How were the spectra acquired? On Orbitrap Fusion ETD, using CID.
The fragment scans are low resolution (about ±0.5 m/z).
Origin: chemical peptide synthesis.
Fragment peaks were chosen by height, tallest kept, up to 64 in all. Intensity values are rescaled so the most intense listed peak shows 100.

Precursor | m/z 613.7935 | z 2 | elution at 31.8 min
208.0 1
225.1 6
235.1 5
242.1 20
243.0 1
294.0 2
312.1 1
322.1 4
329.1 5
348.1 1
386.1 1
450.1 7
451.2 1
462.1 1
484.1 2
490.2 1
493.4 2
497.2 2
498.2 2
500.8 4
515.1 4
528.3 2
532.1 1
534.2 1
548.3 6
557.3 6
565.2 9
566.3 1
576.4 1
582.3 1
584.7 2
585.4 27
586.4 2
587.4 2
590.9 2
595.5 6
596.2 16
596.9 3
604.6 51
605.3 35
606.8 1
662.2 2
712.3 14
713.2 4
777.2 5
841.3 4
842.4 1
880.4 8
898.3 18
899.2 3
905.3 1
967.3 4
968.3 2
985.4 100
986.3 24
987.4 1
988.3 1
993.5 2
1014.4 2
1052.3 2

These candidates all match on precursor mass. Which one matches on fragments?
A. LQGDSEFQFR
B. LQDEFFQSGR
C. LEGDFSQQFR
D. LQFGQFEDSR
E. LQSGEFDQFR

(E)
Matched fragment ions of the b and y series: 11 for A, 5 for B, 7 for C, 5 for D and 17 for E.

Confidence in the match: confident, 99%
Peak assignments:
225.1 b_2-17
242.1 b_2
322.1 y_2
329.1 b_3
450.1 y_3
451.2 y_3+i
515.1 b_5
557.3 y_9(2+)
565.2 y_4
566.3 y_4+i
604.6 parent-18(2+)
662.2 b_6
712.3 y_5
713.2 y_5+i
777.2 b_7
841.3 y_6
842.4 y_6+i
880.4 y_7-18
898.3 y_7
899.2 y_7+i
905.3 b_8
967.3 y_8-18
985.4 y_8
986.3 y_8+i
1052.3 b_9